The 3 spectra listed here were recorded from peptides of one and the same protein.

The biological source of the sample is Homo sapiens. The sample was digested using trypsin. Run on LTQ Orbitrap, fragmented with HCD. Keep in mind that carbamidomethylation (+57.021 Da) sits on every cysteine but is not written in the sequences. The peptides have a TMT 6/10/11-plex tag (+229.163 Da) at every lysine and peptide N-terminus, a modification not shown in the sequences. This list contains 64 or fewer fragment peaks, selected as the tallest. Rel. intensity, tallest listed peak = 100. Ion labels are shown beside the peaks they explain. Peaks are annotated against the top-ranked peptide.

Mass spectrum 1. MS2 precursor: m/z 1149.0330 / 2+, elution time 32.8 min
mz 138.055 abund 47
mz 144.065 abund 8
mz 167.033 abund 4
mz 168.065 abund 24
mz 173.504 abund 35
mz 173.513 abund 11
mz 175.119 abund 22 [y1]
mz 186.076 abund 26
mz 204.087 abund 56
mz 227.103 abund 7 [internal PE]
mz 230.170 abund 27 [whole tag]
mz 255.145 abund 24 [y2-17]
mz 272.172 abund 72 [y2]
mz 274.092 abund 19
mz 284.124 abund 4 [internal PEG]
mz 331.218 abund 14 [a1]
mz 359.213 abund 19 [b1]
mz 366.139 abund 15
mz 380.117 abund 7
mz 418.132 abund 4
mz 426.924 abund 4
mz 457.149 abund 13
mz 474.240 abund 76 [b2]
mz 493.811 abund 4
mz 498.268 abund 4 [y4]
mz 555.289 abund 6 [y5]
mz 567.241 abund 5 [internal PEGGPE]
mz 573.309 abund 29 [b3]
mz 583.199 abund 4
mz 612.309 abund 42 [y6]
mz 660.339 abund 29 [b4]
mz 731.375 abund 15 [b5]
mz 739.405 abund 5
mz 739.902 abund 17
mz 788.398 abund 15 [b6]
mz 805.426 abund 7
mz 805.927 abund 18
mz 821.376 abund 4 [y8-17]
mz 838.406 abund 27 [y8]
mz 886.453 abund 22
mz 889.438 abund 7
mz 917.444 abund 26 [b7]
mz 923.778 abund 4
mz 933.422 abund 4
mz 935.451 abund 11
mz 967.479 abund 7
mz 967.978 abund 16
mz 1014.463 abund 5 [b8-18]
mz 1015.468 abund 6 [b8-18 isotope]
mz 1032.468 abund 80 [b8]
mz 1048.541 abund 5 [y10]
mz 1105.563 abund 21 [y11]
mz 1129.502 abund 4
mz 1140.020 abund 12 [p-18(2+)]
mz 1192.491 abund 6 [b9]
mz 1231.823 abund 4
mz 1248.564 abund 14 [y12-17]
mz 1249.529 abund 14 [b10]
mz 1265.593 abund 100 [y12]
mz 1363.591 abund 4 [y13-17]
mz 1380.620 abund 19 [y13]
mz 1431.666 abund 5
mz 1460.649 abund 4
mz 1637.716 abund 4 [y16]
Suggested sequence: EDVSAGEDCGPLPEGGPEPR 99%

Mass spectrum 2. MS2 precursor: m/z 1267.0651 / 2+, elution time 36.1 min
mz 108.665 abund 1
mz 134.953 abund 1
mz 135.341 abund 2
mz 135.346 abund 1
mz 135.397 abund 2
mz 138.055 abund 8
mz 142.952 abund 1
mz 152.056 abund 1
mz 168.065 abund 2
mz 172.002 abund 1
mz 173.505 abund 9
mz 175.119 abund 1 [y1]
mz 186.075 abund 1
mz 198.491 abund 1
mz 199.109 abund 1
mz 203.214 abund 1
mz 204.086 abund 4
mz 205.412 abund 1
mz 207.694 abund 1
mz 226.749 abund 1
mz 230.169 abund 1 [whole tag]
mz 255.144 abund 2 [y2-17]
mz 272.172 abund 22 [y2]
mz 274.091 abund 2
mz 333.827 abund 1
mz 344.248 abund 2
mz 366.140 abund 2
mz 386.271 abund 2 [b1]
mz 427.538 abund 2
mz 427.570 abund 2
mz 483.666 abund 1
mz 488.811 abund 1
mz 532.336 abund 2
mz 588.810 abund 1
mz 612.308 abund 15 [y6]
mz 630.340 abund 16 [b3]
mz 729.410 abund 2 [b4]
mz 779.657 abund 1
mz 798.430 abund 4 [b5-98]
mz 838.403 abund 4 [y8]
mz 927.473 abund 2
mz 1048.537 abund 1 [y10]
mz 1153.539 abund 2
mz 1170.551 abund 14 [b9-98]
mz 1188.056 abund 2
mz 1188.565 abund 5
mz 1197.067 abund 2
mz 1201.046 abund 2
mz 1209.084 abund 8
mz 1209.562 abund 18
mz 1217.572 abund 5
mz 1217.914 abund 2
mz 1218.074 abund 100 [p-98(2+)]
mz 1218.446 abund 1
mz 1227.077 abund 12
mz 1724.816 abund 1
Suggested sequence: REDVS[+79.9663]AGEDCGPLPEGGPEPR 99%

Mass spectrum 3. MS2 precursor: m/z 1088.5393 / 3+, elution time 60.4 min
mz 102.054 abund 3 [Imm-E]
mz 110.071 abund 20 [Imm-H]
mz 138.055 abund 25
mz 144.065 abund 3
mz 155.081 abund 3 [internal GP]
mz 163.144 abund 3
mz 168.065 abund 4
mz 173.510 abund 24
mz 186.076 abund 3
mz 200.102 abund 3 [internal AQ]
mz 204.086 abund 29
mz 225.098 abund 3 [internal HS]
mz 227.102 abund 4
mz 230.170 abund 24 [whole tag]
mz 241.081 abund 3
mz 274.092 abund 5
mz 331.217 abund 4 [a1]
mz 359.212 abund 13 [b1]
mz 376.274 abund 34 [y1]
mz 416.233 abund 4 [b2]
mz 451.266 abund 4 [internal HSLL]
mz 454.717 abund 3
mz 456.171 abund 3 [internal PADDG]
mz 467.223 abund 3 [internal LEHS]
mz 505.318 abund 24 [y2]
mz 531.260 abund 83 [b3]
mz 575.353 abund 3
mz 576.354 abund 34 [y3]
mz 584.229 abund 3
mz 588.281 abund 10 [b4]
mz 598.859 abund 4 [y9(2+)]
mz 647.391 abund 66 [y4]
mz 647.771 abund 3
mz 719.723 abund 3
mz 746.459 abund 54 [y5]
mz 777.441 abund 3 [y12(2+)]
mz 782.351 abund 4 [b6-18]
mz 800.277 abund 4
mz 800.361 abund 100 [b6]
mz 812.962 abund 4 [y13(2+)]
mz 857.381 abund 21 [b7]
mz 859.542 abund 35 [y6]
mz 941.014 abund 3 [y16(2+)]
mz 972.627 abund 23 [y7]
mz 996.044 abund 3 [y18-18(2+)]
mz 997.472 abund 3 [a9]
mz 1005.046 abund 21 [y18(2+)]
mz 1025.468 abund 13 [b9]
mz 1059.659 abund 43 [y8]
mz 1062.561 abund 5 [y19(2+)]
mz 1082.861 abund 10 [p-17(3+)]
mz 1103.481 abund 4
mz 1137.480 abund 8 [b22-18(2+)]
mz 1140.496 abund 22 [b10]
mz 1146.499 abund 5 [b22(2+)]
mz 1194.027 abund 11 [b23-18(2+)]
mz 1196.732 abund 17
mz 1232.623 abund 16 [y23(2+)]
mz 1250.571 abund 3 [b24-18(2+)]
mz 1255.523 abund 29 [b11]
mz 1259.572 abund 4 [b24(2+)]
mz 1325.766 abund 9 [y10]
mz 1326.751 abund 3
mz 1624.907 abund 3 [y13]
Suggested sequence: EGDGPDGPADDGAGAQADLEHSLLVAAEK 99%

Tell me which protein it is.
Pro-opiomelanocortin (POMC, P01189).

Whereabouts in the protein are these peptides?
REDVSAGEDCGPLPEGGPEPR (104-124), EDVSAGEDCGPLPEGGPEPR (105-124), EGDGPDGPADDGAGAQADLEHSLLVAAEK (187-215).

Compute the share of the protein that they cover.
The sequence coverage is 50 of 267 residues, equal to 19%.